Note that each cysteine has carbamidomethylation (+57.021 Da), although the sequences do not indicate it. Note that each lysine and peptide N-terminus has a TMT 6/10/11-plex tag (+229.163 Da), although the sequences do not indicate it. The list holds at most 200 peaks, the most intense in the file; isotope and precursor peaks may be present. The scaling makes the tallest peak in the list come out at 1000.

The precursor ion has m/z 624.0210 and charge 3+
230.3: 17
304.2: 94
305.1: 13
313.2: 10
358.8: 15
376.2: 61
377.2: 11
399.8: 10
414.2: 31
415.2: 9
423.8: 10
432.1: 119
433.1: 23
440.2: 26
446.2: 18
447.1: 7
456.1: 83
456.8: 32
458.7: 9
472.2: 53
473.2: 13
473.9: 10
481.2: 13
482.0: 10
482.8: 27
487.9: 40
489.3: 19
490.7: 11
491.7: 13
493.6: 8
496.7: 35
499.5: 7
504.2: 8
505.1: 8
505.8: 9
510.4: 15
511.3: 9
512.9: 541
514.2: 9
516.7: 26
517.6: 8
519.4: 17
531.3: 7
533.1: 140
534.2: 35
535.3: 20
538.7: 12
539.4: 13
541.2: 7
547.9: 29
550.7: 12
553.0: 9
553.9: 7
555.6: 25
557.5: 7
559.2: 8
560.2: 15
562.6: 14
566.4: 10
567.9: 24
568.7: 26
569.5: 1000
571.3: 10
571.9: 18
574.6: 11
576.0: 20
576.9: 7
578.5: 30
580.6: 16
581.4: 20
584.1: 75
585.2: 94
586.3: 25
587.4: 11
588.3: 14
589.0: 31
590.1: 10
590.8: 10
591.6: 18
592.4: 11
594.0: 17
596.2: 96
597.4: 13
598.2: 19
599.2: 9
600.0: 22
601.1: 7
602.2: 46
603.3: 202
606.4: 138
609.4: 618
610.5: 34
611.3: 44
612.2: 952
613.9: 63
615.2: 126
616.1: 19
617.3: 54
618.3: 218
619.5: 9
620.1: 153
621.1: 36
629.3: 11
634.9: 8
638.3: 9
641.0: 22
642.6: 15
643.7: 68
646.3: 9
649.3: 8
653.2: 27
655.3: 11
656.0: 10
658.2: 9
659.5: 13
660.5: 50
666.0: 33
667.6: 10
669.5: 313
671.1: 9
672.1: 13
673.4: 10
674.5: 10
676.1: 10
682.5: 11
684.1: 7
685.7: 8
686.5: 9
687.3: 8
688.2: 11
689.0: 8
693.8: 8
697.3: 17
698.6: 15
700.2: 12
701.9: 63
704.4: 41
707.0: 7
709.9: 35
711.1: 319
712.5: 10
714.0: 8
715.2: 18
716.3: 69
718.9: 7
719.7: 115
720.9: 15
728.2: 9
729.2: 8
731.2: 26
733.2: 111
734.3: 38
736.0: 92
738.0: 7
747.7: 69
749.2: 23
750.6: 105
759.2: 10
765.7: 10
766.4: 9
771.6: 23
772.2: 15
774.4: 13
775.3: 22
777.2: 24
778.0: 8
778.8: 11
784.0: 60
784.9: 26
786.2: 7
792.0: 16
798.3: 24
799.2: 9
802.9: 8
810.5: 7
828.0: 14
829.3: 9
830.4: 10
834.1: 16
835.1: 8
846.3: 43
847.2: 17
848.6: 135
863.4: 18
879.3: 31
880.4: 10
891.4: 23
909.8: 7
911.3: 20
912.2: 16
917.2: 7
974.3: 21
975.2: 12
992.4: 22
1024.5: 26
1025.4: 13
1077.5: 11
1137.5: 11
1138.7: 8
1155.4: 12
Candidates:
1) QDPVELLLLSTQER, 0.99
Modified residues: only the fixed ones | Formula: C79[13C]4H141N20[15N]O27 | Calculated mass: 1869.0410 Da | From protein: Diacylglycerol lipase-alpha (Dagla, Q6WQJ1) | Residues: 754-767 | Organism: Mus musculus
Ion assignments: 304.2 [y2+]; 432.1 [y3+]; 433.1 [y3+ M+1]; 456.1 [b2-NH3+ or b6++]; 512.9 [b7++]; 533.1 [y4+]; 534.2 [y4+ M+1]; 569.5 [b8++]; 602.2 [y5-H2O+]; 603.3 [y5-NH3+]; 618.3 [precursor-H2O+++]; 620.1 [y5+]; 621.1 [y5+ M+1]; 669.5 [b10++]; 711.1 [b11-H2O++]; 719.7 [b11++]; 733.2 [y6+]; 734.3 [y6+ M+1]; 798.3 [b5+]; 799.2 [b5+ M+1]; 846.3 [y7+]; 847.2 [y7+ M+1]; 848.6 [b13++]; 1024.5 [b7+]; 1025.4 [b7+ M+1]

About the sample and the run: The sample analysed here came from Mus musculus. Digestion was done with trypsin. Precursors were fragmented using CID. Fragment m/z values are accurate only to about 0.5.